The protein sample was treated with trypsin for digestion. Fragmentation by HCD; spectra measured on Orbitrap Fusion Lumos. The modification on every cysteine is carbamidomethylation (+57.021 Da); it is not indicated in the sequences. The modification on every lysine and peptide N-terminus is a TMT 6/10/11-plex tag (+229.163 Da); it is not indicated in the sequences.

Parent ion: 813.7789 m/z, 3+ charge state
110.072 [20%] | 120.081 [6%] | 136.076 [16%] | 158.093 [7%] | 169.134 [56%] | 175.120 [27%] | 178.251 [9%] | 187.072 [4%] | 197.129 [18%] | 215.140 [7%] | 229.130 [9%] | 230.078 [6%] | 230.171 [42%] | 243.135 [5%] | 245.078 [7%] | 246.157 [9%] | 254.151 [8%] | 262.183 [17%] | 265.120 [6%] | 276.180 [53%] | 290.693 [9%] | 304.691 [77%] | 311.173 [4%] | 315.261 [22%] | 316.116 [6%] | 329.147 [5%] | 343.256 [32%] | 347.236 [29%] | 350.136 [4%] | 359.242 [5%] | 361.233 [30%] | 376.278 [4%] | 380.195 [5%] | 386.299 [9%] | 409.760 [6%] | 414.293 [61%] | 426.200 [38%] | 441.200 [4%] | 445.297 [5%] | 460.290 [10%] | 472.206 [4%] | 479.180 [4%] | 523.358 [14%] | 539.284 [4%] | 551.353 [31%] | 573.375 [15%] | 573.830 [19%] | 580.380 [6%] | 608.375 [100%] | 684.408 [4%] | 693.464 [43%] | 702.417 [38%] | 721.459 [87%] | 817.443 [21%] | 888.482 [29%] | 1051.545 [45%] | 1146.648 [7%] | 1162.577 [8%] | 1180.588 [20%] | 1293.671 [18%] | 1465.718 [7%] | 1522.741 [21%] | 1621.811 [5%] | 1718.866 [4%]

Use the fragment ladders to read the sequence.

The precursor appears at m/z 813.7789 with charge 3+; its neutral mass is 2438.315 Da.

y-ion series, C-terminus onward, starting at 19.018 (water plus a proton):
y1 175.120: +156.102 = R
y2 246.157: +71.037 = A
y3 359.242: +113.085 = L/I
y4 460.290: +101.048 = T
y5 573.375: +113.085 = L/I
y6 702.417: +129.042 = E
y7 817.443: +115.026 = D
y8 888.482: +71.039 = A
y9 1051.545: +163.063 = Y
y10 1180.588: +129.043 = E
y11 1293.671: +113.083 = L/I
y13 1465.718: +172.047 = a gap, perhaps D + G
y14 1522.741: +57.023 = G
y15 1621.811: +99.070 = V
y16 1718.866: +97.055 = P
From the last y ion to the intact peptide (MH+): 720.46 = residues left unassigned

b ladder, read from the N-terminal end, beginning with a proton (1.007):
b1 343.256: +342.249 = L/I with the terminal +229.16
b2 414.293: +71.037 = A
b3 551.353: +137.060 = H
b4 608.375: +57.022 = G
b5 721.459: +113.084 = L/I
b 1146.648: +425.189 = residues left unassigned

Result: LAHGLPVG(172.047 Da)LEYADELTLAR, incomplete where a mass is shown. L = Leu or Ile.

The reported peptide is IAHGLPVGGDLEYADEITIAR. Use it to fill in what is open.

GD weighs 172.048, for the gap of 172.047.
Its calculated mass is 2438.301 Da, and the precursor gives 2438.315.

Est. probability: 99%
Ion assignments:
mz,ion
608.375,b4
721.459,b5
304.691,b4 2+
414.293,b2
169.134,internal PV-CO
276.180,b3 2+
1051.545,y9
693.464,a5
230.171,whole tag
702.417,y6
426.200,internal PVGGD
343.256,b1
551.353,b3
361.233,b5 2+
888.482,y8
175.120,y1
315.261,a1
1522.741,y14
817.443,y7
1180.588,y10
110.072,Imm-H
573.830,b10 2+
197.129,internal PV
1293.671,y11
136.076,Imm-Y
573.375,y5
523.358,a3
460.290,y4
246.157,y2
386.299,a2
229.130,y2-NH3
254.151,internal PVG
1162.577,y10-H2O
215.140,internal IT
1465.718,y13
158.093,y1-NH3
245.078,internal DE
1146.648,b10
316.116,internal ADE
409.760,b6 2+
580.380,a4
230.078,internal GGD
243.135,internal LE
329.147,internal VGGD
359.242,y3
1621.811,y15
684.408,y6-H2O
479.180,internal EYAD
1718.866,y16
187.072,internal AD
539.284,internal PVGGDL
311.173,internal PVGG
350.136,internal YAD